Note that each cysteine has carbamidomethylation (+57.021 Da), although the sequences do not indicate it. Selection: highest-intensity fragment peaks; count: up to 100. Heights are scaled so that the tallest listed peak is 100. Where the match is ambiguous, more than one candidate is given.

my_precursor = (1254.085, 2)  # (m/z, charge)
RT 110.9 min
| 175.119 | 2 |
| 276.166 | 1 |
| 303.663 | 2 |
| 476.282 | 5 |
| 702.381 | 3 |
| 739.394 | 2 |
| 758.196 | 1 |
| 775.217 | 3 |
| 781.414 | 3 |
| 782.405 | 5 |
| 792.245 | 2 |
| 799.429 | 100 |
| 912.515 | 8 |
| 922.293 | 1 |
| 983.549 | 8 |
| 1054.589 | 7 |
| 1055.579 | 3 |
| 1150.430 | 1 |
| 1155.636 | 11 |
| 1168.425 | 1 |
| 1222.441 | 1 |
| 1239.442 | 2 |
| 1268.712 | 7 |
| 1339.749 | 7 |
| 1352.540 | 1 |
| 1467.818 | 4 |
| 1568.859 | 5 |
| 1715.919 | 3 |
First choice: AN(+0.98)CSDNEFTQALTAAIPPESLTR [likely] or ANCSDN(+0.98)EFTQALTAAIPPESLTR [unlikely]
Localization is not certain.
From protein: MICOS complex subunit MIC60 (IMMT, Q16891); Position in protein: 601-623
Ions assigned under the best match: 175.119 y1; 276.166 y2; 476.282 y4; 702.381 y6; 775.217 b7-NH3; 781.414 y7-H2O; 782.405 y7-NH3; 792.245 b7; 799.429 y7; 912.515 y8; 922.293 b8-NH3; 983.549 y9; 1054.589 y10; 1155.636 y11; 1168.425 b10; 1268.712 y12; 1339.749 y13; 1352.540 b12; 1467.818 y14; 1568.859 y15; 1715.919 y16

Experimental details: Species listed for the study: Caenorhabditis elegans and Homo sapiens. Cleaved with trypsin. Instrument: Q Exactive HF; fragmentation: HCD.